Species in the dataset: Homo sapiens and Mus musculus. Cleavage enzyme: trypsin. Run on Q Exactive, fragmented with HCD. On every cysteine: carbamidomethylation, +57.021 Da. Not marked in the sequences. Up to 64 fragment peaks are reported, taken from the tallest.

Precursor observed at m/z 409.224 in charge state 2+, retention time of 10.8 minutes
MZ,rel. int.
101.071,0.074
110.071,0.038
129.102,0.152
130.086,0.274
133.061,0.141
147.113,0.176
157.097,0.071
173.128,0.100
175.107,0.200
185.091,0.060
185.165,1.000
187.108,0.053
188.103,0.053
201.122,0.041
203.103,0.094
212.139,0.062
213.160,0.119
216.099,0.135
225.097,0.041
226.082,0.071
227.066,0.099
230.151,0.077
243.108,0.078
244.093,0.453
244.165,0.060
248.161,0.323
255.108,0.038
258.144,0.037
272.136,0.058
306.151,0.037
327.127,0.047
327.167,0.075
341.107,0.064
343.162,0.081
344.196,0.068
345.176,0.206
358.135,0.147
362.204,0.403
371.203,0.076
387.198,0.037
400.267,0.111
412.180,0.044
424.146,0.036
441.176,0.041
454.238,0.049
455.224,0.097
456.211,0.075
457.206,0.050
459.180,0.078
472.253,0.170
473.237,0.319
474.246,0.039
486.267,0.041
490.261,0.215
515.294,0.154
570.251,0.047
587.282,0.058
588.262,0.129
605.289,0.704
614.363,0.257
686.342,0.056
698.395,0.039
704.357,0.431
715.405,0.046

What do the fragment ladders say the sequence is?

Precursor neutral mass is 816.433 Da (m/z 409.224, charge state 2+).

Here is the y series, read from the C-terminus and starting from water plus a proton (19.018):
y1 147.113: +128.095 = K
y2 248.161: +101.048 = T
y3 362.204: +114.043 = N
y4 490.261: +128.057 = Q
y5 605.289: +115.028 = D
y6 704.357: +99.068 = V
From the last y ion to the intact peptide (MH+): 113.08 = L/I

We match the spectrum to IVDQNTK, calculated mass 816.434 Da. The mass differences alone cannot distinguish L from I.

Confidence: almost certain
Interpreted peaks: 101.071 [imm. Q]; 129.102 [y1-H2O]; 130.086 [y1-NH3]; 147.113 [y1]; 185.165 [a2]; 188.103 [int. NT-CO]; 213.160 [b2]; 216.099 [int. NT]; 230.151 [y2-H2O]; 243.108 [int. QN]; 244.093 [int. DQ]; 248.161 [y2]; 343.162 [int. VDQ]; 344.196 [y3-H2O]; 345.176 [y3-NH3]; 358.135 [int. DQN]; 362.204 [y3]; 457.206 [int. VDQN]; 459.180 [int. DQNT]; 472.253 [y4-H2O]; 473.237 [y4-NH3]; 490.261 [y4]; 587.282 [y5-H2O]; 588.262 [y5-NH3]; 605.289 [y5]; 686.342 [y6-H2O]; 704.357 [y6]